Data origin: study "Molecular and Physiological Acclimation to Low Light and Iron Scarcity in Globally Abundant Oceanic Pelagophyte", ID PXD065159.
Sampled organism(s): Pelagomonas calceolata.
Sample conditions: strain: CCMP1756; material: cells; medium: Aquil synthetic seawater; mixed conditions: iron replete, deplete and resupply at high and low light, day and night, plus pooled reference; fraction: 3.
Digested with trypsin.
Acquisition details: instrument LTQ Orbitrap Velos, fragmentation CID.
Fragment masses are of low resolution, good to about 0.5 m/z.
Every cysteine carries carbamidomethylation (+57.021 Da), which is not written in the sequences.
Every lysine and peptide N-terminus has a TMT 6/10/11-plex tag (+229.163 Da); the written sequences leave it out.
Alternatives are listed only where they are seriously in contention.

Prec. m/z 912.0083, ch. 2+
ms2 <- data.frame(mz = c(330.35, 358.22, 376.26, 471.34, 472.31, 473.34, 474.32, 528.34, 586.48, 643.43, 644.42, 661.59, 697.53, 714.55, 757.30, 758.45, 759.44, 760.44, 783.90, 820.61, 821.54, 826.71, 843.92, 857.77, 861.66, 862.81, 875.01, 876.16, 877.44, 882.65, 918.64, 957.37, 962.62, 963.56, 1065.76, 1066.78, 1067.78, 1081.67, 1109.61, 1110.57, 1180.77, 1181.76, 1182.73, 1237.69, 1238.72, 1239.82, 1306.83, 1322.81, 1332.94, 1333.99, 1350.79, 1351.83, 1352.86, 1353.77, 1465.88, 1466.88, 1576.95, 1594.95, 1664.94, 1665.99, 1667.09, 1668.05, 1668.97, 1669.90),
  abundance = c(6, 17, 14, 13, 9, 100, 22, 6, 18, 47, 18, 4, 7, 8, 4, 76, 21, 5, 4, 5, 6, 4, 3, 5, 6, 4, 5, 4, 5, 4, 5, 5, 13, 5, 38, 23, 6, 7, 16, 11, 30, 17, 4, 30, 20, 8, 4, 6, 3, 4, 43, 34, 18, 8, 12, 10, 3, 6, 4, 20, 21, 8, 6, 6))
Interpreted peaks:
376.26: y1+
473.34: y2+
586.48: y3+
714.55: y4+
861.66: y5+
918.64: y6+
1065.76: y7+
1180.77: y8+
1465.88: y11+
358.22: b1+
471.34: b2+
528.34: b3+
643.43: b4+
758.45: b5+
962.62: b7+
1109.61: b8+
1237.69: b9+
1350.79: b10+
697.53: y4-NH3+
330.35: a1+
877.44: a6+
1081.67: a8+
1322.81: a10+
474.32: y2+ M+1
644.42: b4+ M+1
759.44: b5+ M+1
862.81: y5+ M+1
963.56: b7+ M+1
1066.78: y7+ M+1
1110.57: b8+ M+1
1181.76: y8+ M+1
1238.72: b9+ M+1
1351.83: b10+ M+1
1466.88: y11+ M+1
Leading candidate: QLGDDFGFQLPK
Probability: 99%
Other contenders: none
PTMs: only the fixed ones
Formula: C79[13C]8H133N17[15N]2O23
Precursor mass error: -0.6 ppm
Intensity explained: 78%
Cleavages seen: 11 of 11
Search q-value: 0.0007
Neutral mass: 1822.002 Da
Order taken from the database: none